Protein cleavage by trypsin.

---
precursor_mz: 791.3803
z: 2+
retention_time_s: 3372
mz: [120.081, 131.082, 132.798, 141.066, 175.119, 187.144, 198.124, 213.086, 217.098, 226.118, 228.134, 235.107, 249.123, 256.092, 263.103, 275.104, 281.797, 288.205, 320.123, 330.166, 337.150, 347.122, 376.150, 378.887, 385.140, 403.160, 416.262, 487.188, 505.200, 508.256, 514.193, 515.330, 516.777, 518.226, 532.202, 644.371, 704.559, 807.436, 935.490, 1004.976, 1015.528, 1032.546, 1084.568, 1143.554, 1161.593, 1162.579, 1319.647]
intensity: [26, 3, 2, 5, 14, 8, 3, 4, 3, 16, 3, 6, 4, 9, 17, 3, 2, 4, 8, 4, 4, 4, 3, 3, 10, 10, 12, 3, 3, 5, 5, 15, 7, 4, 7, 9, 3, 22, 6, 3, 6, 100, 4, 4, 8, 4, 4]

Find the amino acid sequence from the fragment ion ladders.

A neutral mass of 1580.746 Da follows from the precursor at m/z 791.3803 with charge 2+.

y series from the C-terminal end, starting value H2O + H+ (19.018):
y1 175.119: +156.101 = R
y2 288.205: +113.086 = L/I
y 416.262: +128.057 = a gap that may be Q, or A + G (this step gives no order)
y 515.330: +99.068 = V
y 644.371: +129.041 = E
y 807.436: +163.065 = Y
y 935.490: +128.054 = Q
y 1032.546: +97.056 = P
y 1161.593: +129.047 = E
y 1319.647: +158.054 = a gap that may be A + S, or G + T (this step gives no order)
Difference between MH+ and the last y ion: 262.11 = a gap that may be D + F (this step gives no order)

The b ions, taken from the N-terminus, build up from a proton (1.007):
b2 263.103: +262.096 = a gap that may be D + F, or M + M (this step gives no order)
b3 320.123: +57.020 = G

Given the precursor mass, the b ion at 320.123 and the y ion at 1161.593 break bonds that are 101.04 apart: T

Result: [gap 262.096]GTEPQYEV[gap 128.057]LR, incomplete where a mass is shown. Any L could be I.

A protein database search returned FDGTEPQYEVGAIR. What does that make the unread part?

262.096: FD, 262.095 by calculation
128.057: GA, 128.059 by calculation
The whole peptide comes to 1580.747 Da, against 1580.746 measured.

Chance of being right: 99%
What each peak is:
- imm. F, 120.081
- y1, 175.119
- internal-PQ-CO, 198.124
- internal-PQ, 226.118
- internal-VGA, 228.134
- a2, 235.107
- b2, 263.103
- y2, 288.205
- b3, 320.123
- b4-H2O, 403.160
- y4, 416.262
- y5, 515.330
- y9++, 516.777
- internal-EPQY, 518.226
- b5-H2O, 532.202
- y6, 644.371
- y7, 807.436
- y8, 935.490
- y9-NH3, 1015.528
- y9, 1032.546
- y10, 1161.593
- y12, 1319.647